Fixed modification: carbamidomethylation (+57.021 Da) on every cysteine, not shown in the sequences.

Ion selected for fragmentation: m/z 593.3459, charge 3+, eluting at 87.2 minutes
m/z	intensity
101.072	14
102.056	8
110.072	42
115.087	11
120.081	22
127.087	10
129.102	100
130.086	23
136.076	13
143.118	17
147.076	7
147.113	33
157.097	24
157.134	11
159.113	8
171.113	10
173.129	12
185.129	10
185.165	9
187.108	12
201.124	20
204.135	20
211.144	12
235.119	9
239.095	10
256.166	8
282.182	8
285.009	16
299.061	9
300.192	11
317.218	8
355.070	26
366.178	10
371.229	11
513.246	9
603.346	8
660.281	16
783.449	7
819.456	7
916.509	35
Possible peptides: {"GVVSLVAVHPSTVNTLGK": "high, 90%"}
Molecular formula: C79H136N22O24; Monoisotopic mass: 1777.0098 Da; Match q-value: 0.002; Source protein: Transcription factor Dp-1 (Tfdp1, Q08639); Location: 27-44; Protein's organism: Mus musculus; Neutral mass: 1777.016 Da
Annotation:
101.072	14	n/a
102.056	8	n/a
110.072	42	immonium H
115.087	11	n/a
120.081	22	n/a
127.087	10	n/a
129.102	100	a2
130.086	23	y1-NH3
136.076	13	n/a
143.118	17	VA-CO internal
147.076	7	n/a
147.113	33	y1
157.097	24	b2
157.134	11	n/a
159.113	8	y3++
171.113	10	VA internal
173.129	12	n/a
185.129	10	n/a
185.165	9	n/a
187.108	12	y2-NH3
201.124	20	y4-NH3++
204.135	20	y2
211.144	12	n/a
235.119	9	HP internal
239.095	10	n/a
256.166	8	b3
282.182	8	n/a
285.009	16	n/a
299.061	9	n/a
300.192	11	y3-NH3
317.218	8	y3
355.070	26	n/a
366.178	10	n/a
371.229	11	SLVA internal
513.246	9	n/a
603.346	8	n/a
660.281	16	n/a
783.449	7	n/a
819.456	7	y8
916.509	35	y9
Probably mixed in: DIHFM(+15.99)PCSGLTGANIK (3+, m/z 592.95): b3 366.18, b4 513.25, y6 603.35, b5 660.28

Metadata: Origin (species): Mus musculus. Conditions of this sample: fraction: SAX fraction pH 11. Digestion protease: trypsin. Peptide fragmentation: HCD.